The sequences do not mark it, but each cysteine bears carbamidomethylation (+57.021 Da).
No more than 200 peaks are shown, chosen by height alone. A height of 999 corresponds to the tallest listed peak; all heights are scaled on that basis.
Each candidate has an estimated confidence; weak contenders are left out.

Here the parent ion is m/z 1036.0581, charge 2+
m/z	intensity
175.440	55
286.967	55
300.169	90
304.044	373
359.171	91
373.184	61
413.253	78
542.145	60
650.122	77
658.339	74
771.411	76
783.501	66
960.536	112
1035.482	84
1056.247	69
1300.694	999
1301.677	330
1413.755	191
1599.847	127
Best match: VMQLWLPAGDTLLEMVVR
Probability: 90%
Molecular formula: C94H155N23O25S2 | Monoisotopic mass: 2070.1006 Da | Error: +0.5 ppm | Intensity explained: 62% | Cleavages seen: 5 of 17 | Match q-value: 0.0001 | Species: Toxoplasma gondii | Residues whose order the peaks leave open: V1-Q3, P7-D10, T11-R18
Ions assigned: [(960.54, "y8"), (1300.69, "y12"), (1413.76, "y13"), (1599.85, "y14"), (359.17, "b3"), (658.34, "b5"), (771.41, "b6"), (300.17, "int LW"), (373.18, "int MQL"), (413.25, "int LWL")]

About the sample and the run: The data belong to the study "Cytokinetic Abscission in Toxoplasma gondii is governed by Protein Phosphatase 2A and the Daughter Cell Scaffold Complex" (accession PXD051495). The sample was taken from Toxoplasma gondii. Digestion protease: trypsin. Measurements were performed with Q Exactive HF as the instrument.